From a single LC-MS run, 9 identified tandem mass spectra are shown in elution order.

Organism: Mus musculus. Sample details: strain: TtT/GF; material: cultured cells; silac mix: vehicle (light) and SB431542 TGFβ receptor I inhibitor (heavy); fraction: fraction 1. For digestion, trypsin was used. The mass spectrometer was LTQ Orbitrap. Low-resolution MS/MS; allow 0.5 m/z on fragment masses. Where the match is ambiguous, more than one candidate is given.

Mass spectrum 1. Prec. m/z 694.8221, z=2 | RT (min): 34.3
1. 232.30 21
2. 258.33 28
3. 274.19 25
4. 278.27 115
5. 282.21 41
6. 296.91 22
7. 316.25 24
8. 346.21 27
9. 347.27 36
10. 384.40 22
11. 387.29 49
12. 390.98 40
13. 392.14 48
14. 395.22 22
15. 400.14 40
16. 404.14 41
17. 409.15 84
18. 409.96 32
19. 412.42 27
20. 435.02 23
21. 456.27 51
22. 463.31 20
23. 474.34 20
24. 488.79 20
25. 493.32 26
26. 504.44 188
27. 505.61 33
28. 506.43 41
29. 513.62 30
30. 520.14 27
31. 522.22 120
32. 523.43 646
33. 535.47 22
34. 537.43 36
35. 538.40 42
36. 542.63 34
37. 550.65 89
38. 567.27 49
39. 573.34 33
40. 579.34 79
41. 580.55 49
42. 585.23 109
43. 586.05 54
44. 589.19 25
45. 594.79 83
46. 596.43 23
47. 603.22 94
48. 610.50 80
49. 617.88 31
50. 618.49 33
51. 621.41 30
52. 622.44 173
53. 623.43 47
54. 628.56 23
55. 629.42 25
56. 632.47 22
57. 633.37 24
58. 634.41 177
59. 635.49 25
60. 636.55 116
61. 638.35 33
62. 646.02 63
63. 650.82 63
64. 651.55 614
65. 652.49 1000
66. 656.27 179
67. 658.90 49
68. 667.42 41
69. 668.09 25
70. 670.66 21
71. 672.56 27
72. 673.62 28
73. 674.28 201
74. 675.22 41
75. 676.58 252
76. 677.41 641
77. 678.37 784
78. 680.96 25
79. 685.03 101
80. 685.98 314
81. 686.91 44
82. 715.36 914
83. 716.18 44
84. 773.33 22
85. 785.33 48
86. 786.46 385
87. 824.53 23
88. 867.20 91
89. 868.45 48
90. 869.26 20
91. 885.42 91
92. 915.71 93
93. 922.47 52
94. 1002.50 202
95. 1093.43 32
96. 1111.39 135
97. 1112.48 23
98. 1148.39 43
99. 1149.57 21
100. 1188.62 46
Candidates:
1. AEGESEAPNPEPR[Label:13C(6)], 99%
Formula: C50[13C]6H87N17O24; Bond coverage: 8 of 12; Species: Mus musculus
Annotation:
ion	m/z
y6	715.36
y7	786.46
p-H2O(2+)	685.98
y9	1002.50
b7	674.28
y4	504.44
b7-H2O	656.27
b11	1111.39
y2	278.27
b6-H2O	585.23
b6	603.22
b9	885.42
y11(2+)	594.79
b6-H2O isotope	586.05
b5-H2O	456.27
b4	387.29
y11	1188.62
y6 isotope	716.18
b7 isotope	675.22
y4 isotope	505.61
y5	618.49
b11-H2O	1093.43
b11 isotope	1112.48
b5	474.34

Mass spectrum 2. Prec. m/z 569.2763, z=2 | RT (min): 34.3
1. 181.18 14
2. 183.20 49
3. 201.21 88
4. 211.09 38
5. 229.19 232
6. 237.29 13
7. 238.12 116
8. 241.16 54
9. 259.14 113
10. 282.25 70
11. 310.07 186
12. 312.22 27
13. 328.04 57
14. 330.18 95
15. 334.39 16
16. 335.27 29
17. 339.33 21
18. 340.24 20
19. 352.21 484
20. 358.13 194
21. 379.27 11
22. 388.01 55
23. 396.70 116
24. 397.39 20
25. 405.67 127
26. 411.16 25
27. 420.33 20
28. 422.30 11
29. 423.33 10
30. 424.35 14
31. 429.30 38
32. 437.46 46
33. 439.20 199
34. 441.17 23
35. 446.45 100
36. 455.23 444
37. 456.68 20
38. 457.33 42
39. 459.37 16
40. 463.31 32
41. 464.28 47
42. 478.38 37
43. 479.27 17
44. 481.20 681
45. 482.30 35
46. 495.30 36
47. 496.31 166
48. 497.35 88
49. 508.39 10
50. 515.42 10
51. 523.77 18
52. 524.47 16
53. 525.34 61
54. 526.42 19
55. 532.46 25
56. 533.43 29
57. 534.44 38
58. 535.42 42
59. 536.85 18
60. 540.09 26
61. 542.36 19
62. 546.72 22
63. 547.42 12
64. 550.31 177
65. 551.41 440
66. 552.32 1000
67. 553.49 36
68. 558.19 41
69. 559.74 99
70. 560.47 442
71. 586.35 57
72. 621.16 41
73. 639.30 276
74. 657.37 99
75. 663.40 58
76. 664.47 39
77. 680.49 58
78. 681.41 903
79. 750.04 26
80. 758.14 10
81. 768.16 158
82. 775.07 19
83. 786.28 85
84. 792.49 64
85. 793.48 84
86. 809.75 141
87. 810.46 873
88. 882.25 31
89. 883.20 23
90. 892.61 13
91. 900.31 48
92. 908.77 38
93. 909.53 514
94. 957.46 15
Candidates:
1. EVVEEAENGR[Label:13C(6)], 99%
Formula: C39[13C]6H74N14O20; Bond coverage: 8 of 9; Species: Mus musculus
Annotation:
ion	m/z
y5	552.32
y6	681.41
y7	810.46
y4	481.20
y8	909.53
y3	352.21
y8(2+)	455.23
p-H2O(2+)	560.47
b6-H2O	639.30
b2	229.19
b4-H2O	439.20
y7(2+)	405.67
y7-H2O(2+)	396.70
y2	238.12
y8-H2O(2+)	446.45
b6	657.37
a2	201.21
b7	786.28
y7-NH3	793.48
y7-H2O	792.49
y6-H2O	663.40
b5	586.35
y4-NH3	464.28
b4	457.33
b2-H2O	211.09
a4	429.30
y5 isotope	553.49
y4 isotope	482.30
y4-H2O	463.31
y3-NH3	335.27
b9	957.46
y1	181.18

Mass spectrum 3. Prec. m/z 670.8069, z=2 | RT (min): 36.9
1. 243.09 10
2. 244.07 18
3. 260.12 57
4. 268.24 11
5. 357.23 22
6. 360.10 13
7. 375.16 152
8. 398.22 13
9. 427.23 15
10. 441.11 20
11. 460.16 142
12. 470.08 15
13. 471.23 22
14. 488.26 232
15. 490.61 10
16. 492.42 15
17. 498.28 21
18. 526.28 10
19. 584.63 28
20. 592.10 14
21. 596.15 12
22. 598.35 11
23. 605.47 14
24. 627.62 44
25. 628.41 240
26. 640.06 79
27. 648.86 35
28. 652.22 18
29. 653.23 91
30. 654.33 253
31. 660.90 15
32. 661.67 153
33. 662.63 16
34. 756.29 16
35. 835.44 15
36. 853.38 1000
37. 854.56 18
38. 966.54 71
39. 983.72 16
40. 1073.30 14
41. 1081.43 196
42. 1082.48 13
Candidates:
1. MQDIPEETESR[Label:13C(6)], 99%
Formula: C47[13C]6H87N15O23S; Bond coverage: 5 of 10; Species: Mus musculus
Annotation:
ion	m/z
y7	853.38
b4	488.26
y9	1081.43
p-H2O(2+)	661.67
b3	375.16
a4	460.16
y8	966.54
b2	260.12
b4-NH3	471.23
b3-H2O	357.23
y4	498.28
y7 isotope	854.56
y9 isotope	1082.48
y2	268.24

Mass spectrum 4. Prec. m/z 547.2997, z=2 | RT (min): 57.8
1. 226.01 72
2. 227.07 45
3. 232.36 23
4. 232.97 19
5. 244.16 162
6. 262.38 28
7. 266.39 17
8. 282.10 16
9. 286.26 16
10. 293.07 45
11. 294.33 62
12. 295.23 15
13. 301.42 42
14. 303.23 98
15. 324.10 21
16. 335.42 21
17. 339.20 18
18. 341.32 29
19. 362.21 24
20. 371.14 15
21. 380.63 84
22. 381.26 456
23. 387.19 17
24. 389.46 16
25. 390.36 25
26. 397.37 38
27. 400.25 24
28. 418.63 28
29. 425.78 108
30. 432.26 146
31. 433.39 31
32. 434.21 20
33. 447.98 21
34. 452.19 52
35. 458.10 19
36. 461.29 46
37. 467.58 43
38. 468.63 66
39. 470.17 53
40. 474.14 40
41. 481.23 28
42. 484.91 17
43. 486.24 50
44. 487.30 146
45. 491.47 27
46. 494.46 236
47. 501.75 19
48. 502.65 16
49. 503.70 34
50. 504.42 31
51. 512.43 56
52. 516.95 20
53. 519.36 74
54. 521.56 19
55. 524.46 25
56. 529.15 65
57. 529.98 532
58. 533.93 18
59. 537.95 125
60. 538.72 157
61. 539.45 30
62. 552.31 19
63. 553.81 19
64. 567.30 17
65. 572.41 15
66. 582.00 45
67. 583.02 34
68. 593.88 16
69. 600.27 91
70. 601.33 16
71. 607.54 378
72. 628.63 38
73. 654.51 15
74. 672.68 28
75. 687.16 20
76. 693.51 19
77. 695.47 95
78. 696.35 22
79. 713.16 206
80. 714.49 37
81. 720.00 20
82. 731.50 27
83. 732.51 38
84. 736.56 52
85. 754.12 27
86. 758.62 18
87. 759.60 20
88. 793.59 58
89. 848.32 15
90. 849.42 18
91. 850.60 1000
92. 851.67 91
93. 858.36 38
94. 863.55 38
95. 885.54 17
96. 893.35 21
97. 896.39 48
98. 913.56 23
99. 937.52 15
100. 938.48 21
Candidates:
1. DQGGELLSLR[Label:13C(6)], 99%
Formula: C39[13C]6H78N14O17; Bond coverage: 8 of 9
Annotation:
ion	m/z
y8	850.60
y3	381.26
y5	607.54
y4	494.46
b2	244.16
p-H2O(2+)	538.72
b5	487.30
y8(2+)	425.78
b7-H2O	695.47
y8 isotope	851.67
b6	600.27
y2	294.33
y7	793.59
b5-NH3	470.17
y6	736.56
b9	913.56
b6 isotope	601.33

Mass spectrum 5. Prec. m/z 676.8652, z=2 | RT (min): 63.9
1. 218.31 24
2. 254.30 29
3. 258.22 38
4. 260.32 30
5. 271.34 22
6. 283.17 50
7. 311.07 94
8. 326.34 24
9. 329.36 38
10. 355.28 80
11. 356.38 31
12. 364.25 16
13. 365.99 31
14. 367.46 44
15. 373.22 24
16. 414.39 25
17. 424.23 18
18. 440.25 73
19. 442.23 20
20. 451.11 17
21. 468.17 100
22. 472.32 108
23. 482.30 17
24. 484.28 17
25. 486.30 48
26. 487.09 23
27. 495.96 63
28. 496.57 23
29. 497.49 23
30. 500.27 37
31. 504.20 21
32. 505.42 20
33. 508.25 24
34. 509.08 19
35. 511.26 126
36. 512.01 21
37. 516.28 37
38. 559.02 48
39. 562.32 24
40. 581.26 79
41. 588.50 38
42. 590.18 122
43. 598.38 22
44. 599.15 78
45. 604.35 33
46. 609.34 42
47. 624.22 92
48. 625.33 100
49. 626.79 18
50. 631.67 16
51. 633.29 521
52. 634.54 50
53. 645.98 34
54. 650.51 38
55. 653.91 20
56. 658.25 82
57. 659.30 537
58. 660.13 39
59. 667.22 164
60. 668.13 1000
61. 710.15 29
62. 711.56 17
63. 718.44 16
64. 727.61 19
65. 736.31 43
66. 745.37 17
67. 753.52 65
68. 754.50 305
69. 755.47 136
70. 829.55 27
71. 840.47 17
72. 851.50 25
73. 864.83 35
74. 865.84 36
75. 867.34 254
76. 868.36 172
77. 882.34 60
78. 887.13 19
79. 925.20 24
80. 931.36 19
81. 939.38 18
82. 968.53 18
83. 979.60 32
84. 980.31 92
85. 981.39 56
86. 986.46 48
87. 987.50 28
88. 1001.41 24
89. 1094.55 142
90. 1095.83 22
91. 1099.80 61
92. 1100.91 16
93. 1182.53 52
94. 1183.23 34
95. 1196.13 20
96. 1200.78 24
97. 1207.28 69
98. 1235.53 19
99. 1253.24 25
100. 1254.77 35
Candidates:
1. VGTDLLEEEITK[Label:13C(6)], 99%
Formula: C52[13C]6H99N13O23; Bond coverage: 5 of 11; Species: Mus musculus
Annotation:
ion	m/z
p-H2O(2+)	668.13
y6	754.50
y7	867.34
y7 isotope	868.36
y6 isotope	755.47
b5-H2O	468.17
y5	625.33
y8	980.31
b6-H2O	581.26
b6	599.15
y8 isotope	981.39
b11-H2O	1182.53
b9	986.46
b5	486.30
y6-H2O	736.31
b7-H2O	710.15
b9 isotope	987.50
b4	373.22

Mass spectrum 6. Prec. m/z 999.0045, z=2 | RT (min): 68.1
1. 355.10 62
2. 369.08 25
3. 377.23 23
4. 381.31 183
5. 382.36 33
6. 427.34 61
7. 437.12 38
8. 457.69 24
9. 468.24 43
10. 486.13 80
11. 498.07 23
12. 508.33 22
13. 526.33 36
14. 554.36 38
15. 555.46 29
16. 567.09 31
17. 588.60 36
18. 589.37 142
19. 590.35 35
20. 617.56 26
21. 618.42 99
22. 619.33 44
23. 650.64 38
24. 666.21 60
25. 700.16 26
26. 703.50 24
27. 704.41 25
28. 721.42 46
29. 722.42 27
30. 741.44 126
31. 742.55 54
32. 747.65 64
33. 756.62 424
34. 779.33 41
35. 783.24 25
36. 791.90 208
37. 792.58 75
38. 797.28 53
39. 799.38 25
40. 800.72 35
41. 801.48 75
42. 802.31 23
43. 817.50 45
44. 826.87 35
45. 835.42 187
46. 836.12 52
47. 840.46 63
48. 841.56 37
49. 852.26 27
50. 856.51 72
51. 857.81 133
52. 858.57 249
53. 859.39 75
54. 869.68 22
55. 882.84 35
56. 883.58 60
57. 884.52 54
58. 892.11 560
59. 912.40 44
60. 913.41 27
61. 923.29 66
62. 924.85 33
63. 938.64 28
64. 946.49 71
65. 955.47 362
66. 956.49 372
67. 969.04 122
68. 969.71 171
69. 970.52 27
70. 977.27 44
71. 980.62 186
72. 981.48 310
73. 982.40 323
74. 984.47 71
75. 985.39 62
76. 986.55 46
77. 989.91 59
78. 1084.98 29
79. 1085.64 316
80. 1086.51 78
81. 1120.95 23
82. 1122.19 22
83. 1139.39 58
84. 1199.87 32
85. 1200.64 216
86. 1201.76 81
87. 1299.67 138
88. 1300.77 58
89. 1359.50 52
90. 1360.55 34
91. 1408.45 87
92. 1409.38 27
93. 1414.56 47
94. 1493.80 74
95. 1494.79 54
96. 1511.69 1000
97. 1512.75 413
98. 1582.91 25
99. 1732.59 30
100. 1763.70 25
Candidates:
1. VDISAPDVDVQGPDWHLK[Label:13C(6)], 99%
Formula: C83[13C]6H135N23O29; Bond coverage: 11 of 17; Species: Mus musculus
Annotation:
ion	m/z
y13	1511.69
y16(2+)	892.11
y13(2+)	756.62
y13 isotope	1512.75
y9	1085.64
y7	858.57
y10	1200.64
y14(2+)	791.90
y15(2+)	835.42
y4	589.37
y11	1299.67
b14	1408.45
y10 isotope	1201.76
b5	486.13
y9 isotope	1086.51
y7 isotope	859.39
y6	801.48
y13-H2O	1493.80
y7-H2O	840.46
y11 isotope	1300.77
b8	797.28
b9	912.40
b5-H2O	468.24
b8-H2O	779.33
y4 isotope	590.35
b14 isotope	1409.38
b9 isotope	913.41
y5	704.41
y14	1582.91
y6 isotope	802.31

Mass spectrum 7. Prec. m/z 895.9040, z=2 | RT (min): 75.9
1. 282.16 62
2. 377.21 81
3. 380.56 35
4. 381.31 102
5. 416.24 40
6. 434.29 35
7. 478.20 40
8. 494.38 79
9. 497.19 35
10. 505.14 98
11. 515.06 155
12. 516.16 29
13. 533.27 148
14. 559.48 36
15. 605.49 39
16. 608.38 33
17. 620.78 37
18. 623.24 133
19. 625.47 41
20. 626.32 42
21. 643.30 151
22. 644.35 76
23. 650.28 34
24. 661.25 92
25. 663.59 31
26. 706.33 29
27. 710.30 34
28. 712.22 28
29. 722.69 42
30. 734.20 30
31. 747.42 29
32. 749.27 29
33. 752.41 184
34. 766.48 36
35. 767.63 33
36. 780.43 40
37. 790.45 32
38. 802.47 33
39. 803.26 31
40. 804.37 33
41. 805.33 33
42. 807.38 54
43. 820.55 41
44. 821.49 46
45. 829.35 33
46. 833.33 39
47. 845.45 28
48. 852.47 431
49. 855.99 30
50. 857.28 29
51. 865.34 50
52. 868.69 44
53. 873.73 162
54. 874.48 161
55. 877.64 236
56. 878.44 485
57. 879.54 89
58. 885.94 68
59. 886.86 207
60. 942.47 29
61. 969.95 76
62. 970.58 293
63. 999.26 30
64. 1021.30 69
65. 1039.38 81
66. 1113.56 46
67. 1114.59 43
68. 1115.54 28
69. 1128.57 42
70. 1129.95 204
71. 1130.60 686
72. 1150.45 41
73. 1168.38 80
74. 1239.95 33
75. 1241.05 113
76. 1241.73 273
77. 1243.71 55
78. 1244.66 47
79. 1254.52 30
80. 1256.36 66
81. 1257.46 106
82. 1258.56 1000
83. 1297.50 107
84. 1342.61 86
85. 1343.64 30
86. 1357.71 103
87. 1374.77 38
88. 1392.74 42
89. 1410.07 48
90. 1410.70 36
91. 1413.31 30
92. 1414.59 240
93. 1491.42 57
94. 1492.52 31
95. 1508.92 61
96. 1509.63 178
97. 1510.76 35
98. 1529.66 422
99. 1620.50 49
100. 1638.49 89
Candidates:
1. TC[Carbamidomethyl]DGVQC[Carbamidomethyl]AFEELVEK[Label:13C(6)], 99%
Formula: C68[13C]6H117N19O28S2; Bond coverage: 12 of 14; Species: Mus musculus
Annotation:
ion	m/z
y10	1258.56
y9	1130.60
y13	1529.66
y8	970.58
y10-NH3	1241.73
y12	1414.59
p-H2O(2+)	886.86
y6	752.41
b13	1509.63
b8-H2O	874.48
b5-H2O	515.06
b6-H2O	643.30
b5	533.27
y5	623.24
b11	1297.50
y11	1357.71
y3	381.31
a5	505.14
b6	661.25
b14	1638.49
b9	1039.38
b3	377.21
b10	1168.38
y4	494.38
b9-H2O	1021.30
y2	282.16
y9-NH3	1113.56
b7	821.49
b10-H2O	1150.45
b4-H2O	416.24
b12	1410.70
b4	434.29
b13 isotope	1510.76
b7-NH3	804.37
b5-H2O isotope	516.16

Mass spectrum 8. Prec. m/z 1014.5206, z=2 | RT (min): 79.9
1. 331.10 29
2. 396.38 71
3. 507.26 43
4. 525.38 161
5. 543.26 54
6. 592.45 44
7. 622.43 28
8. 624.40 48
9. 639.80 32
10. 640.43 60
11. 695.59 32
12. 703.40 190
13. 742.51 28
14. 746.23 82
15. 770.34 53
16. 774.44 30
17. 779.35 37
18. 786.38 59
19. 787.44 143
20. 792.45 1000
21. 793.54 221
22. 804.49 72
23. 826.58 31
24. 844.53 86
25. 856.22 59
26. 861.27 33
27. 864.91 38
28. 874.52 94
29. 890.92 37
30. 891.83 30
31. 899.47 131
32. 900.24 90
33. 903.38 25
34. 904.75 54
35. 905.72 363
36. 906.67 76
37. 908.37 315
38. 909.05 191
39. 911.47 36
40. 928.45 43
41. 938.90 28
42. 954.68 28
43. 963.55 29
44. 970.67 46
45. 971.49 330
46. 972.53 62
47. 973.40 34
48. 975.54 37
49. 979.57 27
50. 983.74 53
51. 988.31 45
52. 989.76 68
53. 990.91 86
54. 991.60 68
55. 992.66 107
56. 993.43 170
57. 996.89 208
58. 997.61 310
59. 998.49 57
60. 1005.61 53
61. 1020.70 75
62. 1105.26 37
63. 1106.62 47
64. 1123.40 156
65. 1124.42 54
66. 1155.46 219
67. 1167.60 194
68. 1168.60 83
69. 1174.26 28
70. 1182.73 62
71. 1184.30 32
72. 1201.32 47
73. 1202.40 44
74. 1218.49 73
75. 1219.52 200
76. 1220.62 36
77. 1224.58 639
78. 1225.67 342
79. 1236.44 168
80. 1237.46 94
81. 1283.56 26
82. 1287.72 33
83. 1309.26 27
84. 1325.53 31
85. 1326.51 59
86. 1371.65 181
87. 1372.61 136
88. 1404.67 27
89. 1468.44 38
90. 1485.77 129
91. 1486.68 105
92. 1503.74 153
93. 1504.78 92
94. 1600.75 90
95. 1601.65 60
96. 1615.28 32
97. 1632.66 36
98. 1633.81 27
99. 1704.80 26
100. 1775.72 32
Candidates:
1. LVSQDNFGFDLPAVEAATK[Label:13C(6)], 99%
Formula: C85[13C]6H140N22O30; Bond coverage: 12 of 18; Species: Mus musculus
Annotation:
ion	m/z
y8	792.45
y12	1224.58
y9	905.72
y12 isotope	1225.67
y17(2+)	908.37
y8 isotope	793.54
b11-NH3	1219.52
y11	1167.60
y13	1371.65
b11	1236.44
y5	525.38
b10	1123.40
b14	1503.74
b7-NH3	787.44
y13 isotope	1372.61
y17-H2O(2+)	899.47
y14	1485.77
b11 isotope	1237.46
b14 isotope	1504.78
y15	1600.75
b8-NH3	844.53
y11 isotope	1168.60
y9 isotope	906.67
b11-H2O	1218.49
b7	804.49
y4	396.38
b6-NH3	640.43
y15 isotope	1601.65
b7-H2O	786.38
b10 isotope	1124.42
b5	543.26
p-H2O(2+)	1005.61
y6	624.40
y5-H2O	507.26
y16(2+)	864.91
b11-NH3 isotope	1220.62
b15	1632.66
b8	861.27
y8-H2O	774.44
b15 isotope	1633.81
b13	1404.67

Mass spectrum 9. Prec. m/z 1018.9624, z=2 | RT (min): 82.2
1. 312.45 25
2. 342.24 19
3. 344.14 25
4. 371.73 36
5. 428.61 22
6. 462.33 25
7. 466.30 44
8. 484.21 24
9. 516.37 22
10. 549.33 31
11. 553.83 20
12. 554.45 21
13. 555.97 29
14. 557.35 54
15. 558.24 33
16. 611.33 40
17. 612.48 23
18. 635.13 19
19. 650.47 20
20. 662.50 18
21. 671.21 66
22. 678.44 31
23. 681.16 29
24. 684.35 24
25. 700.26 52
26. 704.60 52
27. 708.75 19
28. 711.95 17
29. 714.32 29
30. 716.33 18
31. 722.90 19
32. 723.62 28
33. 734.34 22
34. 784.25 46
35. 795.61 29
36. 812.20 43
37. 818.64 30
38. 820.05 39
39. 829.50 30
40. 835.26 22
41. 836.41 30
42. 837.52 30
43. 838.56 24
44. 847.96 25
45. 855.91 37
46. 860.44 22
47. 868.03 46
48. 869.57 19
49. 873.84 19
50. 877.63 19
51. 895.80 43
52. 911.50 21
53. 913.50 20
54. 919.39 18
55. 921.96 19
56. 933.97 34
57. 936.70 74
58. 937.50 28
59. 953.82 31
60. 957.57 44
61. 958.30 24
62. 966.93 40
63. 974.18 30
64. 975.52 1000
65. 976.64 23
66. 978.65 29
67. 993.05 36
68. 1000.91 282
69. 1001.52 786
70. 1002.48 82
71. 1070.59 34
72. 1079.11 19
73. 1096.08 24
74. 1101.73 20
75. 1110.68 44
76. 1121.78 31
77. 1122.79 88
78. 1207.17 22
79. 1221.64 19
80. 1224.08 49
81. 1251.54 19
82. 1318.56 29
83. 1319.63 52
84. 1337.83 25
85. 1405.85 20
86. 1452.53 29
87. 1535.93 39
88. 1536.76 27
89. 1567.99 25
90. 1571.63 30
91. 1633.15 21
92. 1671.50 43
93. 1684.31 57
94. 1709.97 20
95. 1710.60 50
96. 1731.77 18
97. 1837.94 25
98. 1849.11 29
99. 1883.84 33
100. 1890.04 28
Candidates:
1. NPDEEDNTFYQSLMSLK[Label:13C(6)], 99%
Formula: C81[13C]6H131N21O33S; Bond coverage: 6 of 16; Species: Mus musculus
Annotation:
ion	m/z
y8	975.52
y9	1122.79
a5	557.35
y11-H2O	1319.63
b6	700.26
y8-H2O	957.57
y4-H2O	466.30
y14(2+)	855.91
y4	484.21
y6	684.35
y8 isotope	976.64